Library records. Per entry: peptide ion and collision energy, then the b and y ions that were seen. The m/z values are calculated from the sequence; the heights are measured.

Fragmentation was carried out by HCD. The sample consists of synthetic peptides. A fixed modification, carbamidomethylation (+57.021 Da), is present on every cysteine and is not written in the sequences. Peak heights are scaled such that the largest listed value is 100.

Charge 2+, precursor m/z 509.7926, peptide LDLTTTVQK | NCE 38
147.113 47 y1
229.118 100 b2
275.171 65 y2
339.195 7 y6++
374.240 39 y3
475.287 40 y4
576.335 54 y5
677.383 78 y6
790.467 35 y7
905.494 40 y8

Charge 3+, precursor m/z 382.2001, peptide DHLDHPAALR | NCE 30
127.050 2 b2++
175.119 20 y1
253.093 70 b2
264.169 85 y5++
288.203 5 y2
309.635 5 b5++
332.698 11 y6++
358.162 2 b6++
359.240 47 y3
366.177 34 b3
390.212 4 y7++
393.680 2 b7++
430.277 100 y4
446.754 7 y8++
481.204 39 b4
515.283 1 y9++
527.330 91 y5
618.263 13 b5
664.389 3 y6

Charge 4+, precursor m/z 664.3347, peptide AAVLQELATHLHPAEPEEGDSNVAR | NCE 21
143.081 23 b2
175.119 7 y1
230.137 2 y4++
242.150 34 b3
246.156 36 y2
273.653 14 y5++
331.167 9 y6++
345.224 23 y3
355.234 10 b4
359.678 17 y7++
424.199 19 y8++
459.267 32 y4
483.293 3 b5
527.951 3 b15+++
537.247 19 y10++
546.299 49 y5
560.302 9 b16+++
601.768 1 y11++
603.316 28 b17+++
612.335 2 b6
642.857 6 b12++
643.973 1 y18+++
646.330 20 b18+++
661.326 31 y6
665.337 23 b19+++
681.668 1 y19+++
685.813 5 y13++
703.680 10 b20+++
718.348 85 y7
724.682 5 y20+++
726.902 6 b14++
732.690 7 b21+++
767.368 13 y21+++
791.423 83 b15++
803.728 5 b23+++
805.063 29 y22+++
838.086 26 y23+++
839.949 5 b16++
847.390 37 y8
861.765 3 y24+++
904.471 100 b17++
965.456 1 y18++
968.992 31 b18++
976.433 2 y9
997.503 10 b19++
1055.016 12 b20++
1073.486 2 y10
1098.532 1 b21++
1155.553 5 b22++
1284.706 4 b12

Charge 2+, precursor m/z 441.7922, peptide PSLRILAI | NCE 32
132.102 38 y1
185.092 8 b2
203.139 23 y2
227.642 11 b4++
284.184 16 b5++
340.726 23 b6++
376.245 10 b7++
454.277 21 b4
567.361 28 b5
585.408 11 y5
680.445 42 b6
698.492 35 y6
751.482 55 b7
785.524 100 y7